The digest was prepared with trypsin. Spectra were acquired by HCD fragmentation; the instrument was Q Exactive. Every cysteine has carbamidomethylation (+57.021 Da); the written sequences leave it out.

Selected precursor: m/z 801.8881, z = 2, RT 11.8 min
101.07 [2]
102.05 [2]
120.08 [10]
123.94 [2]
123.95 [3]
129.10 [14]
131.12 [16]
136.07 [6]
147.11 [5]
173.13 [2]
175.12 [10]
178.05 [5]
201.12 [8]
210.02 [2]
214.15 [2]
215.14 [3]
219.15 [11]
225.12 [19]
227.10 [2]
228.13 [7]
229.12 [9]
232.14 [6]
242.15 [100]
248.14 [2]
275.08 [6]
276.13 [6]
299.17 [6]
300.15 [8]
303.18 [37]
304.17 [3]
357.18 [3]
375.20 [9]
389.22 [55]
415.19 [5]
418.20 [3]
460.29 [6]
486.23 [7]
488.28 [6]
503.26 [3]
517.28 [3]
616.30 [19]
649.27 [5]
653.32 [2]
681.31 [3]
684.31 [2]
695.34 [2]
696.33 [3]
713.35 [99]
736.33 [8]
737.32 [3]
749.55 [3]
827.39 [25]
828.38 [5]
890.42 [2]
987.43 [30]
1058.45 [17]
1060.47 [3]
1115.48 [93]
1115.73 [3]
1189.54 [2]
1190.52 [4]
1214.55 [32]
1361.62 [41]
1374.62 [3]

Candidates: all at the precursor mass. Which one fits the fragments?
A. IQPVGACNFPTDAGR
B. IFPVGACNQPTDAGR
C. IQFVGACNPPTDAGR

Candidate C: IQFVGACNPPTDAGR. Count of matched b and y ions: 8 for A, 5 for B and 18 for C.

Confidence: near certain, 99%
Peak identities: b2 (242.15), y7 (713.35), y11 (1115.48), b3 (389.22), y13 (1361.62), y3 (303.18), y12 (1214.55), y9 (987.43), y8 (827.39), b2-NH3 (225.12), y6 (616.30), y10 (1058.45), immonium F (120.08), y1 (175.12), QFV internal (375.20), y14-H2O++ (736.33), VGA internal (228.13), y2 (232.14), a4 (460.29), QF internal (276.13), CN internal (275.08), b4 (488.28), y7++ (357.18), y13++ (681.31), y7-NH3 (696.33), y4 (418.20), FVG internal (304.17), immonium Q (101.07), QF-CO internal (248.14), b8 (890.42), y7-H2O (695.34), a2 (214.15)